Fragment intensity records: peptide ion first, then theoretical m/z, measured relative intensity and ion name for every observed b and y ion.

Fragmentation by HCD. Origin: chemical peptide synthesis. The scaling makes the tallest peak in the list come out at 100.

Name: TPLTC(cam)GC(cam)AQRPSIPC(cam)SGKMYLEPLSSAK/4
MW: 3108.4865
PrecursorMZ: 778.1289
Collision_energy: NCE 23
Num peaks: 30
147.113 13 y1
199.108 31 b2
218.150 5 y2
312.192 27 b3
413.239 15 b4
573.263 10 b10++
573.270 10 b5
602.351 19 y6
633.842 6 y11++
701.658 9 b19+++
707.699 18 y19+++
721.848 25 b13++
731.393 12 y7
756.013 9 b20+++
770.374 5 b14++
793.707 5 b21+++
827.408 6 y22+++
834.410 14 y15++
844.477 21 y8
846.415 30 y23+++
893.905 6 b16++
899.759 55 y24+++
922.416 10 b17++
933.441 100 y25+++
971.136 59 y26+++
982.995 6 y18++
988.468 14 b27+++
1003.487 14 y27+++
1007.541 18 y9
1138.581 16 y10

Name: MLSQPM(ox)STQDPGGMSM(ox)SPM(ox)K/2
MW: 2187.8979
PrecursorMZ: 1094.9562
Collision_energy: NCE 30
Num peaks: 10
245.132 35 b2
391.201 22 y3
460.222 5 b4
478.233 13 y4
712.300 5 y6
865.349 76 y16++
1054.437 100 y10
1135.476 6 b10
1169.464 17 y11
1729.690 6 y16

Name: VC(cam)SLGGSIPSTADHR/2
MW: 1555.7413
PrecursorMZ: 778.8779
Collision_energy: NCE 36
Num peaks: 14
175.119 22 y1
260.106 25 b2
312.178 100 y2
347.138 17 b3
460.222 3 b4
599.290 3 y5
686.322 4 y6
783.374 83 y7
896.458 9 y8
983.490 5 y9
1040.512 18 y10
1097.533 33 y11
1210.617 5 y12
1297.650 16 y13

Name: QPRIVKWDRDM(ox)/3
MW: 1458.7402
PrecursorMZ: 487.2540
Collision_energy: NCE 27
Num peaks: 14
166.053 50 y1
369.647 20 y5++
433.695 14 y6++
437.181 13 y3
454.777 11 b7++
483.229 18 y7++
495.304 8 b4
552.208 49 y4
594.372 22 b5
647.854 11 b10++
666.348 20 y10++
722.467 26 b6
738.288 100 y5
866.383 17 y6

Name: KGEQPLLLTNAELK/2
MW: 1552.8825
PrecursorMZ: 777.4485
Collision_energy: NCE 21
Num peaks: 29
147.113 41 y1
186.124 7 b2
260.197 100 y2
315.166 22 b3
389.239 7 y3
443.225 39 b4
460.277 8 y4
547.814 5 b10++
556.340 4 y10++
574.320 14 y5
583.332 23 b11++
647.854 38 b12++
653.362 17 b6
675.367 34 y6
704.396 20 b13++
713.401 16 y13++
766.446 39 b7
788.451 40 y7
879.530 25 b8
901.535 12 y8
980.578 7 b9
1094.620 4 b10
1111.672 81 y10
1165.658 9 b11
1239.731 12 y11
1294.700 70 b12
1368.773 8 y12
1407.784 32 b13
1425.795 30 y13

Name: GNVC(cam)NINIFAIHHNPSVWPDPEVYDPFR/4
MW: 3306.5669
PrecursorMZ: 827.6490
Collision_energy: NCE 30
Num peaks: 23
136.074 13 immonium Y
172.072 31 b2
175.119 8 y1
271.140 13 b3
419.240 100 y3
431.171 2 b4
511.751 54 y8++
534.267 13 y4
617.791 13 y10++
697.330 46 y5
710.830 4 y11++
760.364 4 y12++
796.399 41 y6
894.934 4 b16++
925.441 17 y7
925.443 17 b24+++
944.468 18 b17++
1022.494 74 y8
1037.507 14 b18++
1137.521 11 y9
1143.547 8 b20++
1234.574 32 y10
1256.595 4 b22++